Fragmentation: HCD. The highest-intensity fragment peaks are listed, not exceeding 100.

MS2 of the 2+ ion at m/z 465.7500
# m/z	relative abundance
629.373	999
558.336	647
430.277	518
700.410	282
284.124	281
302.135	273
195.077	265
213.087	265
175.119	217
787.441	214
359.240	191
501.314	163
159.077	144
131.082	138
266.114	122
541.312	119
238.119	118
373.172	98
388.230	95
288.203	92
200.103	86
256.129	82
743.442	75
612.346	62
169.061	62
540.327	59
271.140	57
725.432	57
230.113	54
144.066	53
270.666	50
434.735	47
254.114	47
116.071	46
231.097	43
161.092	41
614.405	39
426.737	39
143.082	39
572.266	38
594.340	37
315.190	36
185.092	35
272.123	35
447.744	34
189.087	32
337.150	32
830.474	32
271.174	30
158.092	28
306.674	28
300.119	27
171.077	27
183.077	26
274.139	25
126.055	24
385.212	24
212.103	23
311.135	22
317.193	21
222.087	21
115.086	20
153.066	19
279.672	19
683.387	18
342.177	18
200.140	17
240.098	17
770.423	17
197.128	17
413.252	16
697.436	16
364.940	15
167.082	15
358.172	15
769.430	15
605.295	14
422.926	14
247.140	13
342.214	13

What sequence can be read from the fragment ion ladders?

The precursor at m/z 465.7500, charge 2+, has a neutral mass of 929.485 Da.

Take water plus a proton (19.018) as the start and read the y series from the C-terminus:
y1 175.119: +156.101 = R
y2 288.203: +113.084 = L/I
y3 359.240: +71.037 = A
y4 430.277: +71.037 = A
y5 558.336: +128.059 = Q
y6 629.373: +71.037 = A
y7 700.410: +71.037 = A
y8 787.441: +87.031 = S
What remains between the final y ion and the whole peptide (MH+)? 143.05 = T with the terminal +42.01

Start at 1.007 (a proton) and follow the b series from the N-terminus:
b1 144.066: +143.059 = T with the terminal +42.01
b2 231.097: +87.031 = S
b3 302.135: +71.038 = A
b4 373.172: +71.037 = A
b6 572.266: +199.094 = a gap that could be A + Q
Taking water and the last b ion from MH+ leaves 340.22 = an unassigned stretch

With a calculated mass of 929.493 Da, [Acetyl]-TSAAQAALR is the matched peptide. Telling L from I takes more than these masses.

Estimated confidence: good
Ion assignments: y1 at 175.119, y2 at 288.203, y3 at 359.240, y4 at 430.277, y5 at 558.336, y5 2+ at 279.672, y6 at 629.373, y6 2+ at 315.190, y7 at 700.410, y8 at 787.441, b1 at 144.066, b2 at 231.097, b3 at 302.135, b4 at 373.172, b6 at 572.266, y1-NH3 at 158.092, y2-NH3 at 271.174, y3-NH3 at 342.214, y4-NH3 at 413.252, y5-NH3 at 541.312, y6-NH3 at 612.346, y6-NH3 2+ at 306.674, y7-NH3 at 683.387, y8-H2O at 769.430, y8-NH3 at 770.423, b2-H2O at 213.087, b3-H2O at 284.124, a1 at 116.071, a3 at 274.139, int(AA-CO) at 115.086, int(SA-CO) at 131.082, int(AA) at 143.082, int(SA) at 159.077, int(AQ) at 200.103, int(SAA-H2O) at 212.103, int(SAA) at 230.113, int(AAQ) at 271.140, int(AAQA) at 342.177, int(SAAQ) at 358.172